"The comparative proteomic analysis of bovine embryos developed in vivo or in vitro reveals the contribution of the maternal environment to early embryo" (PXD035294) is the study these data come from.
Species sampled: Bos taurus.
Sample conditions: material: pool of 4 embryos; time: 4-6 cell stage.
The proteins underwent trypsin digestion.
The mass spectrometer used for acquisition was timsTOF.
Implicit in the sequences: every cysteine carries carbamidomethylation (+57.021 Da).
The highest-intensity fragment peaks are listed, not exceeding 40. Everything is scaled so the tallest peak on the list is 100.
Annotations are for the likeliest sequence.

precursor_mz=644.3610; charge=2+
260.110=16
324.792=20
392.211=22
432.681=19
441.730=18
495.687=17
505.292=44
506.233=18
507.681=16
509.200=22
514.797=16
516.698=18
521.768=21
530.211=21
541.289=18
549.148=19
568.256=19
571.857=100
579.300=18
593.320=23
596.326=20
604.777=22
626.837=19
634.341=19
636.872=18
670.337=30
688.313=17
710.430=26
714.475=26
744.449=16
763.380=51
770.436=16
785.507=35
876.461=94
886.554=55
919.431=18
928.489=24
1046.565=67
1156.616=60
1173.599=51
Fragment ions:
y4	392.211
y5	505.292
y11-NH3^2	579.300
y6	634.341
y7	763.380
y8	876.461
y10	1046.565
y11-H2O	1156.616
Ranking:
* IQGLLEEIGSTK, 0.99
Molecular formula: C56H98N14O20; Precursor mass error: -0.6 ppm; Intensity explained: 32%; From protein: Centromere-associated protein E (CENPE, E1BG49); Organism: Bos taurus; Observed mass: 1286.707 Da